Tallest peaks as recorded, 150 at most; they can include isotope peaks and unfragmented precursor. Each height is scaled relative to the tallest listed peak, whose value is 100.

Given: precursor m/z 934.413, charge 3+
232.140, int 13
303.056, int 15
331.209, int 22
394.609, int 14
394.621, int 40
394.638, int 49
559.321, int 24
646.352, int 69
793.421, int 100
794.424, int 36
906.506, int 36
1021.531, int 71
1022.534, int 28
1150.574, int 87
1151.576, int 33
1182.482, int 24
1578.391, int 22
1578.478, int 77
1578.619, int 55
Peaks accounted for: y2 = 232.140; y3 = 331.209; y5 = 559.321; y6 = 646.352; y7 = 793.421; y8 = 906.506; y9 = 1021.531; y10 = 1150.574; b10-NH3 = 1182.482; y7 13C = 794.424; y9 13C = 1022.534; y10 13C = 1151.576
Best match: QPEKEEEEEAGES[Phospho]VEDIFSEVVGR
Confidence: 90%
Other possibilities: none found
Elemental formula: C114H178N29O51P; Intensity explained: 67%; Bond coverage: 8 of 23; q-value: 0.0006; Protein's organism: Homo sapiens; Residues the ladder does not order: Q1-V14, E20-V21, G23-R24

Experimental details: The sample material stems from Homo sapiens. The sample: strain: U2OS; material: cells; genotype: stable HA-RelA expression; treatment: vehicle (DMSO); dose: 0.1% DMSO; time: 120 min; medium: DMEM with 10% FBS; extract: anti-HA RelA immunoprecipitation, TiO2 phosphopeptide enrichment. The protein sample was treated with trypsin for digestion. How were the spectra acquired? On Q Exactive HF, using HCD.